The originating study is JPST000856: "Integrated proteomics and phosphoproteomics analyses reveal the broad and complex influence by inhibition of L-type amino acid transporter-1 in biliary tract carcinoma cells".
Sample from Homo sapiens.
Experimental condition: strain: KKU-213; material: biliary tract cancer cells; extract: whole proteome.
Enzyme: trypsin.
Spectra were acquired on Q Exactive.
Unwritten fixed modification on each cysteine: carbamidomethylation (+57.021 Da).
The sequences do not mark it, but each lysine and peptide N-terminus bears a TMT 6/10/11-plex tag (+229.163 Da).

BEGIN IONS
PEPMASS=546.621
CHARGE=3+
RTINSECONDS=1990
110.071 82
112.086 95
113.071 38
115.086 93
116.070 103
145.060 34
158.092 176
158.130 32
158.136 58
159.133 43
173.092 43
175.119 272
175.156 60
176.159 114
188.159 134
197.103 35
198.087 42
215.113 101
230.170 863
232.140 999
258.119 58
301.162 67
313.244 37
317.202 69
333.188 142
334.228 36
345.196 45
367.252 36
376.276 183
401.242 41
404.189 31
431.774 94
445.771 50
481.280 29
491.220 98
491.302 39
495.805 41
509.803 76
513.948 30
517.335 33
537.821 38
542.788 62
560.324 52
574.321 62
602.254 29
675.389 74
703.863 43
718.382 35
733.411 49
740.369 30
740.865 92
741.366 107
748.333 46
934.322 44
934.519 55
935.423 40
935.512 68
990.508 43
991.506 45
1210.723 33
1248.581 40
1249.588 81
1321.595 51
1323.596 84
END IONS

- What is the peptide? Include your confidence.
  SKSEQESGN(deam)GR (near certain, 99%)

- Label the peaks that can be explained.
  y1 (175.119) | y2 (232.140) | y4 (404.189) | y5 (491.220) | b1 (317.202) | b4^2+ (445.771) | b5^2+ (509.803) | b6^2+ (574.321) | b9^2+ (703.863) | y1-NH3 (158.092) | y2-NH3 (215.113) | y6-H2O (602.254) | imm. R-NH3 (112.086) | cleaved tag (230.170)

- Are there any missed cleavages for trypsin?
  1 found, after K2.

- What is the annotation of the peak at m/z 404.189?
  m/z 404.189 = y4; the last 4 residues (GNGR), charge 1+.

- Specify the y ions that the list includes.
  y1, y2, y4 and y5.

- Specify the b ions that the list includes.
  b1, b4, b5, b6 and b9.